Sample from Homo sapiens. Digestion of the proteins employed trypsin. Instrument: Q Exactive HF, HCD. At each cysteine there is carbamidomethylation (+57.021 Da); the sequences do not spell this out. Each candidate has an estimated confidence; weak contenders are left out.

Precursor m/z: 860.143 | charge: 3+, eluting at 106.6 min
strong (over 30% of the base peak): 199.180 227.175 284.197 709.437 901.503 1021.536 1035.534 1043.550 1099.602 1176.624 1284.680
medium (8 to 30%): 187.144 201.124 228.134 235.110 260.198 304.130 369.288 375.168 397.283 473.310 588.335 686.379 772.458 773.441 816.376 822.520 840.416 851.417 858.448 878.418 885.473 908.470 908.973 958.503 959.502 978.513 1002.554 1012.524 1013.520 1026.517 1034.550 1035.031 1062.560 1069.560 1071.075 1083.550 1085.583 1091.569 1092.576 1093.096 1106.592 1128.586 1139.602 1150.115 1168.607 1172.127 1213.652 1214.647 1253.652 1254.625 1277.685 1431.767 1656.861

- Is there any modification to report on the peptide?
  No.

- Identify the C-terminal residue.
  It is lysine (K).

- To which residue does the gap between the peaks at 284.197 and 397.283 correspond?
  The gap amounts to 113.086; the matching residue is leucine or isoleucine (L/I) at residue mass 113.084.

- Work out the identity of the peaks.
  y2	260.20
y4	473.31
y5	588.34
y7	772.46
y8	901.50
y9	1002.55
y10	1099.60
y11	1213.65
y12	1284.68
y13	1431.77
y18(2+)	1035.03
y19(2+)	1091.57
y21(2+)	1176.62
b2	227.18
b3	284.20
b4	397.28
y18-NH3(2+)	1026.52
y20-NH3(2+)	1139.60
a2	199.18
a4	369.29
y18(2+) M+1	1035.53
y11 M+1	1214.65

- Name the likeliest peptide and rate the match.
  1) ILGLLNWLSHFANPTEALDNVLK (firm)

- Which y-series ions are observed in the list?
  y2, y4, y5, y7, y8, y9, y10, y11, y12, y13, y18, y19 and y21.

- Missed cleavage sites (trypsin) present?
  It has none.